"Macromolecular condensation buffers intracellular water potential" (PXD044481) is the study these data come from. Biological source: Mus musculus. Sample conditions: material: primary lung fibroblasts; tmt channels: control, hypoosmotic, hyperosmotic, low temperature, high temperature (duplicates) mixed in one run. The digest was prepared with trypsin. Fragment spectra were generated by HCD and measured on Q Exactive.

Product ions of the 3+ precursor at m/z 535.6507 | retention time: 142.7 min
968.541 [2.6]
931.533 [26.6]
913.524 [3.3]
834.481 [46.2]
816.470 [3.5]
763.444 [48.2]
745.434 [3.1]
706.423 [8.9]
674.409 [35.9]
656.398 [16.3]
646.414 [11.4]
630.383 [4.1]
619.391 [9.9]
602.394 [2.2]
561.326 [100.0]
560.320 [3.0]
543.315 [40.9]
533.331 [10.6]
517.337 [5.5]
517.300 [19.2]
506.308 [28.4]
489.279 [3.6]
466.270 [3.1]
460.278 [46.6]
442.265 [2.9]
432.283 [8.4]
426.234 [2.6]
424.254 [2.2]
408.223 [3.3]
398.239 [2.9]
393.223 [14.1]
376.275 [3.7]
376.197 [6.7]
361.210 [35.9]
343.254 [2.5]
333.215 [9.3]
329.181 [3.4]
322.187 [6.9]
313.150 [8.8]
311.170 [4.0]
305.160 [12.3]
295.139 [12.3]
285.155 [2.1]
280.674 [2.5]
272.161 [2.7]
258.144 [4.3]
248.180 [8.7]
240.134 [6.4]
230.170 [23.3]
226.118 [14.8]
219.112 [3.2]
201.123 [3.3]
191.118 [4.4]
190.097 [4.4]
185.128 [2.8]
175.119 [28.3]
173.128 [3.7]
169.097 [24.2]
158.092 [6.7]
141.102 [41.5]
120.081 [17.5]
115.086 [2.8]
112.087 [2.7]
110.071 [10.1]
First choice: [+229.1629]-MVTIPAGSILAFR, 99%
Mods: a TMT 6/10/11-plex tag on the N-terminus
Formula: C71[13C]4H126N17[15N]O18S
Mass error: -1.2 ppm
Share of listed intensity explained: 88%
Cleavages seen: 12 of 12
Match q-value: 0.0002
Taxon: Mus musculus
Observed mass: 1603.930 Da
Order taken from the database: none
Identified fragments: 112.087 = immonium R-NH3, 120.081 = immonium F, 141.102 = internal PA-CO, 158.092 = y1-NH3, 169.097 = internal PA, 173.128 = internal VT-CO, 175.119 = y1, 185.128 = internal LA, 191.118 = internal AF-CO, 201.123 = internal VT, 219.112 = internal AF, 226.118 = internal PAG, 230.170 = tag ion, 240.134 = internal GSI-H2O, 258.144 = internal GSI, 305.160 = y2-NH3, 313.150 = internal PAGS, 322.187 = y2, 329.181 = internal AGSI, 333.215 = a1, 361.210 = b1, 376.197 = y3-NH3, 393.223 = y3, 426.234 = internal PAGSI, 432.283 = a2, 442.265 = b2-H2O, 460.278 = b2, 466.270 = y9 2+, 489.279 = y4-NH3, 506.308 = y4, 533.331 = a3, 543.315 = b3-H2O, 561.326 = b3, 619.391 = y5, 646.414 = a4, 656.398 = b4-H2O, 674.409 = b4, 706.423 = y6, 745.434 = y7-H2O, 763.444 = y7, 816.470 = y8-H2O, 834.481 = y8, 913.524 = y9-H2O, 931.533 = y9, 968.541 = b8-H2O